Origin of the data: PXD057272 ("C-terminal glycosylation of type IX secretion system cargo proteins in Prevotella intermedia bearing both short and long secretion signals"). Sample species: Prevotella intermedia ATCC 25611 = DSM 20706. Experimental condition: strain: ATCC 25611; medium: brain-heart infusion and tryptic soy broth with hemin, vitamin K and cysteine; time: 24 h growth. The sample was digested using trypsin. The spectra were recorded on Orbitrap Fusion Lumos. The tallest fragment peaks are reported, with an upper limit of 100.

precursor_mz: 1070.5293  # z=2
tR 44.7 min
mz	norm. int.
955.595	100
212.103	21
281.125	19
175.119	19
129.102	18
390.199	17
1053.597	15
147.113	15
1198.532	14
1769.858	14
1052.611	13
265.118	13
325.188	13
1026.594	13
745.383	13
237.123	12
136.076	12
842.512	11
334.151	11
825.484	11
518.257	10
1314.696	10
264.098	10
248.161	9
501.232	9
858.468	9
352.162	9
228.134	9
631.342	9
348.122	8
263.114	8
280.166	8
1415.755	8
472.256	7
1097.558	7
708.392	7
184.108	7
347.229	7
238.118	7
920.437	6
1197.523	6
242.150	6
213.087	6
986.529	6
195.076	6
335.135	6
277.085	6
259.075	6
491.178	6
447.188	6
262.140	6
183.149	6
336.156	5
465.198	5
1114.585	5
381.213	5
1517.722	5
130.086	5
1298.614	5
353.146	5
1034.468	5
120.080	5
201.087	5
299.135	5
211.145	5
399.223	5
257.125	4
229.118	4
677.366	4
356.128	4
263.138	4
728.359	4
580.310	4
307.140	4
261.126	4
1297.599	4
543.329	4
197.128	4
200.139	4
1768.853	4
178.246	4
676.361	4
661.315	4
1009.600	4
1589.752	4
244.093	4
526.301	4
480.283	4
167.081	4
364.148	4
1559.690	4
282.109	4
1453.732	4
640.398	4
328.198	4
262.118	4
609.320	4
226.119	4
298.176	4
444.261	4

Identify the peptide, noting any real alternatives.
TYAEM[Oxidation]LTSLQQLNLQGADK
ID confidence: 0.99

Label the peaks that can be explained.
m/z 129.102: y(1)-H2O
m/z 130.086: y(1)-NH3
m/z 136.076: imm(Y)
m/z 147.113: y(1)
m/z 237.123: a(2)
m/z 244.093: internal-GAD
m/z 257.125: internal-QGA
m/z 262.140: y(2)
m/z 265.118: b(2)
m/z 336.156: b(3)
m/z 348.122: internal-AEM[Oxidation]
m/z 364.148: internal-YAE
m/z 390.199: y(4)
m/z 447.188: b(4)-H2O
m/z 465.198: b(4)
m/z 501.232: y(5)-NH3
m/z 518.257: y(5)
m/z 631.342: y(6)
m/z 661.315: b(6)-CH4SO
m/z 728.359: y(7)-NH3
m/z 745.383: y(7)
m/z 858.468: y(8)
m/z 986.529: y(9)
m/z 1097.558: y(10)-NH3
m/z 1114.585: y(10)
m/z 1314.696: y(12)
m/z 1415.755: y(13)
Likely also present: NPSAPLNFVYDENDDVVTK, charge 2, m/z 1069.00; its peaks: b(2) 212.103, y(2) 248.161, b(3) 299.135, y(3) 347.229, b(6) 580.310, y(9) 1034.468, y(10) 1197.523